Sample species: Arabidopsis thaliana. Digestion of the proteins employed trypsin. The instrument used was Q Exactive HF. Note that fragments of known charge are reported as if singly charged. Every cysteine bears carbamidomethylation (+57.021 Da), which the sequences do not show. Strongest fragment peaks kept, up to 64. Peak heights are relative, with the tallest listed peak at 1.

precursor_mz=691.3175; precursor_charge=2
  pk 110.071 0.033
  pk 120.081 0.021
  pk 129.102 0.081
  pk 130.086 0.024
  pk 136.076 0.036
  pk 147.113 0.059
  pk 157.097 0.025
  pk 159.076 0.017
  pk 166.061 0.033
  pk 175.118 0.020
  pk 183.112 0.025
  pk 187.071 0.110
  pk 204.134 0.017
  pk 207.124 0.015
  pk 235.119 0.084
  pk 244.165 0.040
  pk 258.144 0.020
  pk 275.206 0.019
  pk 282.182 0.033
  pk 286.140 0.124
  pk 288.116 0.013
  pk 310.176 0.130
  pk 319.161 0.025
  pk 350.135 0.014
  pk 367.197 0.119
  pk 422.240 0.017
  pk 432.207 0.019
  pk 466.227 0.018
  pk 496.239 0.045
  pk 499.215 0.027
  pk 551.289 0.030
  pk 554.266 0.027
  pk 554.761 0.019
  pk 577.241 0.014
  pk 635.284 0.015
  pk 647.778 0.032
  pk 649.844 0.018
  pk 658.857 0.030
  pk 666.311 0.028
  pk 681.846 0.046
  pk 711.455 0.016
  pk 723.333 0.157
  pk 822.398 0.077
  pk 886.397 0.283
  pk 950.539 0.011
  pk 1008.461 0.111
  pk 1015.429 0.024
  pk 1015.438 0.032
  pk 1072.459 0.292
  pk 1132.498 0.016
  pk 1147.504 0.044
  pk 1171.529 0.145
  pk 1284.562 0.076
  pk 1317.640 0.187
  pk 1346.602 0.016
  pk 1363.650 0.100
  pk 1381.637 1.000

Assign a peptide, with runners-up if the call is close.
[Gln->pyro-Glu]-QVVGEYGDEM[Oxidation]KK (prob. 0.99)

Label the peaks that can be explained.
- 129.102: y1-H2O
- 130.086: y1-NH3
- 136.076: imm Y
- 147.113: y1
- 183.112: a2
- 275.206: y2
- 282.182: a3
- 286.140: int(VGE)
- 310.176: b3
- 350.135: int(GEY)
- 367.197: b4
- 422.240: y3
- 496.239: b5
- 499.215: y8-H2O 2+
- 551.289: y4
- 666.311: y5
- 723.333: y6
- 822.398: y7-CH4SO
- 886.397: y7
- 1008.461: y9-CH4SO
- 1015.438: y8
- 1072.459: y9
- 1171.529: y10
- 1381.637: prec

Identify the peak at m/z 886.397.
m/z 886.397 = y7; the last 7 residues (YGDEMKK), charge 1+.

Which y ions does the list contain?
y1, y2, y3, y4, y5, y6, y7, y8, y9 and y10.

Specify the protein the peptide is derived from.
2-oxoglutarate (2OG) and Fe(II)-dependent oxygenase superfamily protein (DL4195C, F4JLS2), residues 182 to 193; number of other genes with the same peptide: 4.

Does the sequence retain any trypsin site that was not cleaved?
Uncut after K11; total 1.